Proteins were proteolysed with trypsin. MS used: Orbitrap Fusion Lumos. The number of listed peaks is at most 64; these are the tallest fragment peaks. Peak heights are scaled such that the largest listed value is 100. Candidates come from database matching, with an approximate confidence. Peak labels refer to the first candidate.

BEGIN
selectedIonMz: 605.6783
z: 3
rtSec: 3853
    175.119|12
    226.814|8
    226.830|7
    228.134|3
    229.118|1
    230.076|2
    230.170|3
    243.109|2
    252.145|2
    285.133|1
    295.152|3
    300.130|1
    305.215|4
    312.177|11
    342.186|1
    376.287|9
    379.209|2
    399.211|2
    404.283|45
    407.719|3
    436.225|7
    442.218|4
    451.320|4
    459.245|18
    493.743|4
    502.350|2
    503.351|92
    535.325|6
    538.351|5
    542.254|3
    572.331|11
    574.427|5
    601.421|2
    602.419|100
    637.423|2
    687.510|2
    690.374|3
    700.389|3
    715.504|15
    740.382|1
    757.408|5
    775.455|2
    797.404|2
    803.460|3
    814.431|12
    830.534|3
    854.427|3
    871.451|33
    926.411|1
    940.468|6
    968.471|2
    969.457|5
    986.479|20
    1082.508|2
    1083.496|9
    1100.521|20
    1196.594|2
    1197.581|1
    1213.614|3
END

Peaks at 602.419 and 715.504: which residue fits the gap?
A gap of 113.085 fits leucine or isoleucine (L/I), residue mass 113.084.

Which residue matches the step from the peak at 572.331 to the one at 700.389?
The distance between the peaks is 128.058, which fits the residue mass of glutamine (Q), 128.059.

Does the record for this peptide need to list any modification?
Yes. What should be reported: a TMTpro tag on the N-terminus and deamidation on N6.

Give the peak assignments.
175.119 y(1), 312.177 y(2), 459.245 y(3), 572.331 y(4), 700.389 y(5), 757.408 y(6), 379.209 y(6)++, 814.431 y(7), 407.719 y(7)++, 871.451 y(8), 436.225 y(8)++, 986.479 y(9), 493.743 y(9)++, 1100.521 y(10), 1213.614 y(11), 404.283 b(1), 503.351 b(2), 602.419 b(3), 715.504 b(4), 295.152 y(2)-NH3, 442.218 y(3)-NH3, 342.186 y(5)-NH3++, 740.382 y(6)-NH3, 797.404 y(7)-NH3, 854.427 y(8)-NH3, 969.457 y(9)-NH3, 1083.496 y(10)-NH3, 542.254 y(10)-NH3++, 376.287 a(1), 574.427 a(3), 687.510 a(4), 228.134 internal IN, 230.076 internal NN(+0.98), 243.109 internal GGQ, 285.133 internal FH, 300.130 internal GGGQ, 305.215 whole tag

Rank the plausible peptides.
{"(+304.21)-VVVINN(+0.98)GGGQIFHR": "confident, 99%"}

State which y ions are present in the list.
y1, y2, y3, y4, y5, y6, y7, y8, y9, y10 and y11.

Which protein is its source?
2-succinyl-5-enolpyruvyl-6-hydroxy-3-cyclohexene-1-carboxylate synthase (menD, Q6MHQ6), residues 444 to 457.